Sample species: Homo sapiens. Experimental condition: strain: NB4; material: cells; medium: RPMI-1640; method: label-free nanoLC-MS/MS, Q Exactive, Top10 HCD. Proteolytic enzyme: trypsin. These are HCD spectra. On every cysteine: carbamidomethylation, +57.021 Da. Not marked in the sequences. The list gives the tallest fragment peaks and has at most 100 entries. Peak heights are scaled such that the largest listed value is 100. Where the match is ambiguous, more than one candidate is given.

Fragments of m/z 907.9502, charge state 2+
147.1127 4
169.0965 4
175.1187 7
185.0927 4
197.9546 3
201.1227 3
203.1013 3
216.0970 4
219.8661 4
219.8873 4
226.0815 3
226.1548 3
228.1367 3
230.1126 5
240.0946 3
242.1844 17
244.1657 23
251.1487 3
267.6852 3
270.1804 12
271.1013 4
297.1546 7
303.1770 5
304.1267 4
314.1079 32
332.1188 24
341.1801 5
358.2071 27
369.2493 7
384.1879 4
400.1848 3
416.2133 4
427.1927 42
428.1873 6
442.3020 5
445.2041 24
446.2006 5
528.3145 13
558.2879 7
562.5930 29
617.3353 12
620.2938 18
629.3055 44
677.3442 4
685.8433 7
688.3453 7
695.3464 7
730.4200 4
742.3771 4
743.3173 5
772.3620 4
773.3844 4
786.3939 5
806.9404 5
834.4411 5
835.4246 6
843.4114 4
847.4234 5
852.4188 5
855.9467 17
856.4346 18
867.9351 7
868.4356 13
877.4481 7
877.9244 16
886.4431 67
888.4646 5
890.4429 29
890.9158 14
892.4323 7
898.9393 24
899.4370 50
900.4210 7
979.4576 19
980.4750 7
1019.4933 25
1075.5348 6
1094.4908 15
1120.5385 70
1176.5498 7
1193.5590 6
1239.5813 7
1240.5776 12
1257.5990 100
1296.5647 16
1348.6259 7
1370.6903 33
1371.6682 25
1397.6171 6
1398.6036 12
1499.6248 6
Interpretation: [Carbamyl]-SNSLIHTECLSQVQR
Certainty: probable
Modifications: carbamylation on the N-terminus
Molecular formula: C73H123N25O27S
Calculated monoisotopic mass: 1813.8741 Da
Backbone bonds with an ion: 10 of 14
Protein match: Origin recognition complex subunit 4 (ORC4, O43929)
Species: Homo sapiens
Neutral mass: 1813.886 Da
Assignments: 175.1187 y1, 201.1227 int(SL), 216.0970 int(SQ), 251.1487 int(IH), 303.1770 y2, 304.1267 a3, 314.1079 b3-H2O, 332.1188 b3, 427.1927 b4-H2O, 445.2041 b4, 558.2879 b5, 617.3353 y5, 620.2938 y10-H2O++, 629.3055 y10++, 685.8433 y11++, 695.3464 b6, 730.4200 y6, 890.4429 y7, 898.9393 parent-H2O++, 899.4370 parent-NH3++, 1019.4933 y8, 1120.5385 y9, 1239.5813 y10-H2O, 1240.5776 y10-NH3, 1257.5990 y10, 1370.6903 y11